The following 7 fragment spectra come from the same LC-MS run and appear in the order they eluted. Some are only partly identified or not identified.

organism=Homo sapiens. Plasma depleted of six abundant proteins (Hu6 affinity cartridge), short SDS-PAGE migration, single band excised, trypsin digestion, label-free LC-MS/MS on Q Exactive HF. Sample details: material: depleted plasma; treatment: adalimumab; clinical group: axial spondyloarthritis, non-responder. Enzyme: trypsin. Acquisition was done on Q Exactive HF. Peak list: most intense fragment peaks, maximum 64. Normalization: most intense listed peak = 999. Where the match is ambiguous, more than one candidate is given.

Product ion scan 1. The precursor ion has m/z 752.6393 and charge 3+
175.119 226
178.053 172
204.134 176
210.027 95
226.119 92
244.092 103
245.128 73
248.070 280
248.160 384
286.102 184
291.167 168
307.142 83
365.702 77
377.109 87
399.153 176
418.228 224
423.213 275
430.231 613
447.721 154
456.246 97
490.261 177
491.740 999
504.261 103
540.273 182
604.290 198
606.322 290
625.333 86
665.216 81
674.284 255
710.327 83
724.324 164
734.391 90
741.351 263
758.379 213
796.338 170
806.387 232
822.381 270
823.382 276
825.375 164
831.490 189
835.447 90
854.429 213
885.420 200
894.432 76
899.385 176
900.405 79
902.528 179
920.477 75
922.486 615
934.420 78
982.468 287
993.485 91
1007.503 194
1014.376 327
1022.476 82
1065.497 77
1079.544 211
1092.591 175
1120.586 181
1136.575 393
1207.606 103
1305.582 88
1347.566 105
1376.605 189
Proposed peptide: SC[Carbamidomethyl]ESNSPFPVHPGTAEC[Carbamidomethyl]C[Trioxidation]TK [very low, 25%]
Assignments: b2 at 248.070 | y2 at 248.160 | b3 at 377.109 | y3 at 399.153 | b6 at 665.216 | y12++ at 674.284 | y14++ at 796.338 | y9 at 1014.376 | y12 at 1347.566

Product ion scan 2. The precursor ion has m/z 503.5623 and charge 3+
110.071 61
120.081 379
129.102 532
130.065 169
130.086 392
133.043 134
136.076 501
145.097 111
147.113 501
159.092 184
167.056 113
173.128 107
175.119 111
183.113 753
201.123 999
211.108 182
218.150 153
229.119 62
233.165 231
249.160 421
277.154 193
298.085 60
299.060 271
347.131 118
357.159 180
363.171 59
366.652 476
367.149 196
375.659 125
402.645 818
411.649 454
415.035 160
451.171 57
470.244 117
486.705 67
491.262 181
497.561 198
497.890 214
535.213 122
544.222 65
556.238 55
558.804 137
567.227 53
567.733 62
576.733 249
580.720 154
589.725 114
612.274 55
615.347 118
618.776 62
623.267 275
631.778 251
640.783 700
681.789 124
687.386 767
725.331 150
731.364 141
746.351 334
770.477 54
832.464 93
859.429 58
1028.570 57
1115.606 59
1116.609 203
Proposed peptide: EVGPTNADPVC[Carbamidomethyl]LAK with a calcium ion in place of two protons (+37.947 Da); the site is not settled [low, 40%]
Assignments: y1-H2O at 129.102 | y1-NH3 at 130.086 | Imm-C(cam) at 133.043 | y1 at 147.113 | a2 at 201.123 | b2-H2O at 211.108 | y2 at 218.150 | b2 at 229.119 | int PVC[Carbamidomethyl] at 357.159 | int PVC[Carbamidomethyl]L at 470.244 | y4 at 491.262 | precursor-H2O+++ at 497.561 | precursor-NH3+++ at 497.890 | y11++ at 612.274 | y12-H2O++ at 631.778 | y12++ at 640.783 | y6 at 687.386

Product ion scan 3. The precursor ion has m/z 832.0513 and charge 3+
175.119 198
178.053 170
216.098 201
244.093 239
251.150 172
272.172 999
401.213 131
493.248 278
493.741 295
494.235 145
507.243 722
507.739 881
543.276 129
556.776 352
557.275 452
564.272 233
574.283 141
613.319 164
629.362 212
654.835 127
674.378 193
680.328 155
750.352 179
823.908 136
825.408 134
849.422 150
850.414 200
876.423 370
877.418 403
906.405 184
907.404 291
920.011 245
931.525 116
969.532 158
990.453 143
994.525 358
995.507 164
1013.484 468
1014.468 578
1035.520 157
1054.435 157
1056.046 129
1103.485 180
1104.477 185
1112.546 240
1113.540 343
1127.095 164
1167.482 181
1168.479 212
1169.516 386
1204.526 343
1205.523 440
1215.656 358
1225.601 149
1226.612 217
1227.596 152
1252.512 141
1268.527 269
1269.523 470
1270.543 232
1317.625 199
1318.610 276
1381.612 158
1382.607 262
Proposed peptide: DQTIRFDHVITN[Deamidated]M[Oxidation]NNNYEPR [very low, 35%]; DQTIRFDHVITNM[Oxidation]NNN[Deamidated]YEPR [very low, 30%]; DQTIRFDHVITNM[Oxidation]NN[Deamidated]NYEPR [very low, 10%]; DQTIRFDHVITNM[Oxidation]N[Deamidated]NNYEPR [very low, 10%]
Too few site-determining ions to place the modification firmly.
From protein: Complement C1q subcomponent subunit B (C1QB, P02746)
Assignments, taking the likeliest candidate: y1 at 175.119 | a2 at 216.098 | b2 at 244.093 | y2 at 272.172 | y3 at 401.213 | b8++ at 507.243 | b9++ at 556.776 | b9++ isotope at 557.275 | y4 at 564.272 | b10++ at 613.319 | b11-H2O++ at 654.835 | b7 at 876.423 | y7 at 906.405 | b8 at 1013.484 | b18-NH3++ at 1103.485 | y9-CH4SO at 1104.477 | b9 at 1112.546 | y9 at 1168.479 | y10-CH4SO at 1205.523 | y10 at 1269.523 | y11-CH4SO at 1318.610 | y11 at 1382.607

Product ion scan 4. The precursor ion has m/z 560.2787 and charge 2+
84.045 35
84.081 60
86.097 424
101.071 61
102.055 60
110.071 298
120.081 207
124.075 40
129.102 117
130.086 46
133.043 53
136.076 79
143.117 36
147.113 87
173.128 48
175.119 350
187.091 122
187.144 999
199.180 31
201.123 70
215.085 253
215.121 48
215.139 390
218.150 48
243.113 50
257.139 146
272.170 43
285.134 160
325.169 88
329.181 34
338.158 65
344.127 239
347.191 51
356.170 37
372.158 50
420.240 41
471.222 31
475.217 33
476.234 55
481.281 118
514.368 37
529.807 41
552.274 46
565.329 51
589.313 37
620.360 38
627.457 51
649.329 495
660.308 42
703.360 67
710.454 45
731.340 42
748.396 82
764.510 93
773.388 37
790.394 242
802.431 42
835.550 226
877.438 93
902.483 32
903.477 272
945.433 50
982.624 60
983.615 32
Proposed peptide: no reliable match

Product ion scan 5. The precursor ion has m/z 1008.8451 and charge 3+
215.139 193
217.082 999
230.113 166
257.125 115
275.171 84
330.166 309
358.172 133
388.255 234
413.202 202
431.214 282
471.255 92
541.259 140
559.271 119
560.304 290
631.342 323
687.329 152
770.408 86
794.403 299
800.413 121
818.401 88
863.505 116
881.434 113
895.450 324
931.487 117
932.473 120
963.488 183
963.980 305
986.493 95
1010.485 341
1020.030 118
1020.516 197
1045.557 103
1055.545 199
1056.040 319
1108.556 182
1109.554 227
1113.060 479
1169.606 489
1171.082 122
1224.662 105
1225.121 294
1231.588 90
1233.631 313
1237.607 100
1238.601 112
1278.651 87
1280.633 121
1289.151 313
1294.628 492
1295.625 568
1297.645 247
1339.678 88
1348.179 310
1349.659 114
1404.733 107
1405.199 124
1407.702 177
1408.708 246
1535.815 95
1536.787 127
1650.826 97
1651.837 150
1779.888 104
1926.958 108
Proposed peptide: SELTQQLNALFQDKLGEVN[Deamidated]TYAGDLQK [low, 45%]; SELTQQLNALFQ[Deamidated]DKLGEVNTYAGDLQK [low, 40%]; SELTQQLN[Deamidated]ALFQDKLGEVNTYAGDLQK [very low, 15%]
Too few site-determining ions to place the modification firmly.
From protein: Apolipoprotein A-IV (APOA4, P06727)
Assignments, taking the likeliest candidate: int LT at 215.139 | b2 at 217.082 | int TQ at 230.113 | int QQ at 257.125 | y2 at 275.171 | b3 at 330.166 | int TQQ at 358.172 | y3 at 388.255 | b4-H2O at 413.202 | b4 at 431.214 | int LTQQ at 471.255 | b5-H2O at 541.259 | b5 at 559.271 | y5 at 560.304 | y6 at 631.342 | b6 at 687.329 | y7 at 794.403 | b7 at 800.413 | y16-H2O++ at 881.434 | y8 at 895.450 | y17++ at 963.980 | y9 at 1010.485 | y18++ at 1020.516 | y19++ at 1056.040 | y10 at 1109.554 | y20++ at 1113.060 | y21++ at 1169.606 | y22-NH3++ at 1225.121 | y22++ at 1233.631 | y11 at 1238.601 | y23-NH3++ at 1289.151 | y12 at 1295.625 | y23++ at 1297.645 | y24-NH3++ at 1339.678 | y24++ at 1348.179 | y25++ at 1404.733 | y13 at 1408.708 | y14 at 1536.787 | y15 at 1651.837 | y16 at 1779.888 | y17 at 1926.958

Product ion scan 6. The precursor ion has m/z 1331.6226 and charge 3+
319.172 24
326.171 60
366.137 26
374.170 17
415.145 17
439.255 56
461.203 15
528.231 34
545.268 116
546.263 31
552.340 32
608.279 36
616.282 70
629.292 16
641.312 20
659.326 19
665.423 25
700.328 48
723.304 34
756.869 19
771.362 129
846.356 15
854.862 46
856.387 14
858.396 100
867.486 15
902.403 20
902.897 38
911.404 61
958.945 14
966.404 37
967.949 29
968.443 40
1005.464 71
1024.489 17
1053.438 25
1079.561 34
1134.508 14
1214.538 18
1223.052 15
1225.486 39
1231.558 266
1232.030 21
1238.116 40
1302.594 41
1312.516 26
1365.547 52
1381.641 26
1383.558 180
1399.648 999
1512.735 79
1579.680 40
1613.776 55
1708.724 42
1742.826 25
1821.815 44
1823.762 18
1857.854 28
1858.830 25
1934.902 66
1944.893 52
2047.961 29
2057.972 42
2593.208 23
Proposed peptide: LHDNQN[Deamidated]GWSGDSAPVELILSDETLPAPEFSPEPESGR picked at isotope +1 [fairly high, 90%]
From protein: Alpha-1B-glycoprotein (A1BG, P04217) | Residues whose order the peaks leave open: L1-Q5, G7-W8, G10-D11, P14-V15, P31-E32, P33-E34, S35-R37
Assignments: y3 at 319.172 | int PVE at 326.171 | int PEF at 374.170 | int PVEL at 439.255 | int PEFS at 461.203 | y5 at 545.268 | int PVELI at 552.340 | b5 at 608.279 | y11++ at 616.282 | int PAPEFS at 629.292 | int PVELIL at 665.423 | y13++ at 700.328 | b6 at 723.304 | y14++ at 756.869 | y7 at 771.362 | b16-NH3++ at 846.356 | b16++ at 854.862 | y8 at 858.396 | b17-H2O++ at 902.403 | b17-NH3++ at 902.897 | b17++ at 911.404 | b18-H2O++ at 958.945 | b8 at 966.404 | b18++ at 967.949 | b18++ isotope at 968.443 | y9 at 1005.464 | b19++ at 1024.489 | b9 at 1053.438 | y10 at 1134.508 | y11-NH3 at 1214.538 | b11 at 1225.486 | y11 at 1231.558 | y12 at 1302.594 | b12 at 1312.516 | b13-H2O at 1365.547 | y13-H2O at 1381.641 | b13 at 1383.558 | y13 at 1399.648 | y14 at 1512.735 | b15 at 1579.680 | y15 at 1613.776 | b16 at 1708.724 | y16 at 1742.826 | b17 at 1821.815 | y17 at 1857.854 | b18 at 1934.902 | y18 at 1944.893 | b19 at 2047.961 | y19 at 2057.972 | b24 at 2593.208

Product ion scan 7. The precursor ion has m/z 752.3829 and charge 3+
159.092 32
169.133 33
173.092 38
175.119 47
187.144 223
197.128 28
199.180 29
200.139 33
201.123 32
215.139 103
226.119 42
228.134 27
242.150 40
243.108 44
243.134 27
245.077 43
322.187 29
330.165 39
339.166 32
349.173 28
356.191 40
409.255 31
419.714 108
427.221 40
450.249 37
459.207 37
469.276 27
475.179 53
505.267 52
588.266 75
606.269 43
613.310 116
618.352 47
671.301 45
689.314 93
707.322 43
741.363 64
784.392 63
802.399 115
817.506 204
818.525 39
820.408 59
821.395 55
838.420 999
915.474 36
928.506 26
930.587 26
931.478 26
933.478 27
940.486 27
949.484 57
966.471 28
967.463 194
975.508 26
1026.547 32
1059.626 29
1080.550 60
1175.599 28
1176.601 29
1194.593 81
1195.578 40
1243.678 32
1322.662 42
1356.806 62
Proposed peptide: TLDEFTIIQNLQ[Deamidated]PQYQFR [high, 99%]
From protein: Complement C1r subcomponent (C1R, P00736) | Residues whose order the peaks leave open: T1-L2
Assignments: y1 at 175.119 | a2 at 187.144 | b2-H2O at 197.128 | int NL-CO at 200.139 | b2 at 215.139 | int PQ at 226.119 | int NL at 228.134 | int IQ at 242.150 | int QN at 243.108 | int LQ[Deamidated] at 243.134 | int DE at 245.077 | y2 at 322.187 | b3 at 330.165 | int IQN at 356.191 | y6++ at 419.714 | y3 at 450.249 | b4 at 459.207 | int IIQN at 469.276 | b5-H2O at 588.266 | b5 at 606.269 | y4 at 613.310 | b6-H2O at 689.314 | b6 at 707.322 | y5 at 741.363 | b7-H2O at 802.399 | b7 at 820.408 | y6-NH3 at 821.395 | y6 at 838.420 | b8-H2O at 915.474 | b8 at 933.478 | y7 at 967.463 | y8 at 1080.550 | b10 at 1175.599 | b10 isotope at 1176.601 | y9 at 1194.593 | y10 at 1322.662